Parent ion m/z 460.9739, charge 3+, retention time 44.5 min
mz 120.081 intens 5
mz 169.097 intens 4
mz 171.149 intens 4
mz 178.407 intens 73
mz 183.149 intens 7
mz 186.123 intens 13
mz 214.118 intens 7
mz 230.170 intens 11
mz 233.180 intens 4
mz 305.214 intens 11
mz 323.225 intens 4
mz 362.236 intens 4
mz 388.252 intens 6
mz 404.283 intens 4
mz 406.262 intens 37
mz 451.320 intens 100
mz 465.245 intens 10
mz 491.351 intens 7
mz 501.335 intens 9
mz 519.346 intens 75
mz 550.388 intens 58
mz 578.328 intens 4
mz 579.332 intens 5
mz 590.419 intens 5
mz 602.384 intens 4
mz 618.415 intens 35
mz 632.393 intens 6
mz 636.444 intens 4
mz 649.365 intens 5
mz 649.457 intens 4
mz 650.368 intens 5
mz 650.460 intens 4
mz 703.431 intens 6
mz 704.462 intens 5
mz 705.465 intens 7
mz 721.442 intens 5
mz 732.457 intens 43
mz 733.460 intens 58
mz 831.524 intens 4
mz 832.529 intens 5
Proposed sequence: [TMTpro]-TLVNVVK[TMTpro] - 0.99
Theoretical neutral mass: 1379.8997 Da; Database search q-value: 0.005; Observed mass: 1379.900 Da; Order not shown by the fragments: none
Peak labels: {"186.123": "int. VN-28", "214.118": "int. VN", "305.214": "cleaved tag", "406.262": "b1", "451.320": "y1", "491.351": "a2", "501.335": "b2-18", "519.346": "b2", "550.388": "y2", "590.419": "a3", "618.415": "b3", "649.457": "y3", "704.462": "a4", "732.457": "b4", "831.524": "b5"}

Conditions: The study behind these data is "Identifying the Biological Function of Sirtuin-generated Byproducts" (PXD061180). Sample species: Homo sapiens. Experimental condition: strain: HCT116; material: cell lysate; extract: soluble fraction after 48-58 °C heat gradient; multiplexed treatments: water control, O-acetyl-ADP-ribose, ADP-ribose, nicotinamide, NAD, AMP (1 mM each). Protein digestion was performed with trypsin. Instrument: Orbitrap Fusion Lumos, HCD.